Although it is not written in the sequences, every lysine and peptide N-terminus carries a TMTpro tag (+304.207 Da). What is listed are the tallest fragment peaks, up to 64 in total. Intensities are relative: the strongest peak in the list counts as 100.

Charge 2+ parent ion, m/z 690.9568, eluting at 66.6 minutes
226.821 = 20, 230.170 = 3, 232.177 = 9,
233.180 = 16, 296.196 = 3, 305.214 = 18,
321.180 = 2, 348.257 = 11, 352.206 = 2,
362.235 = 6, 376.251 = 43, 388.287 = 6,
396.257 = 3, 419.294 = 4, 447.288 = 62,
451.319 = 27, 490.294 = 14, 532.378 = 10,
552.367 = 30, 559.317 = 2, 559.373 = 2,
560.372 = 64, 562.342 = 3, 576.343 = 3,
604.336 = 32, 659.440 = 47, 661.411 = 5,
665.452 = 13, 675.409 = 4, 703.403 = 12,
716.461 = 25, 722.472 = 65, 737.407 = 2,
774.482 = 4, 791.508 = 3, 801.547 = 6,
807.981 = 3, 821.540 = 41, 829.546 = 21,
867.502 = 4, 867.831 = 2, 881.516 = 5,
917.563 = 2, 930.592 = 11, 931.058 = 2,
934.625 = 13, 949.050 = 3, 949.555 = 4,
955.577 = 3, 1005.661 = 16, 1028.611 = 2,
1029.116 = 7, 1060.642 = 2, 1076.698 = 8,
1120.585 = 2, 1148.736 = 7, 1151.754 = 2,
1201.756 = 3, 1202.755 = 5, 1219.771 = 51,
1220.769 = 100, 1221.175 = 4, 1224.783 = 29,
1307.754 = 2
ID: AAIVGLTK
Conf.: 0.99
Could also be: none
Modifications: only the fixed ones
Chemical formula: C51[13C]14H115N11[15N]4O16
Precursor error: -0.5 ppm
Share of listed intensity explained: 56%
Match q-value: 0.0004
Measured neutral mass: 1379.899 Da
Order not fixed by the main ion series: none
Fragment annotation:
305.214,cleaved tag
348.257,a(1)
376.251,b(1)
419.294,a(2)
447.288,b(2)
451.319,y(1)
532.378,a(3)
552.367,y(2)
560.372,b(3)
659.440,b(4)
665.452,y(3)
716.461,b(5)
722.472,y(4)
801.547,a(6)
821.540,y(5)
829.546,b(6)
930.592,b(7)
934.625,y(6)
1005.661,y(7)

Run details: Enzymatic digestion was performed using trypsin. Which instrument? Orbitrap Fusion Lumos.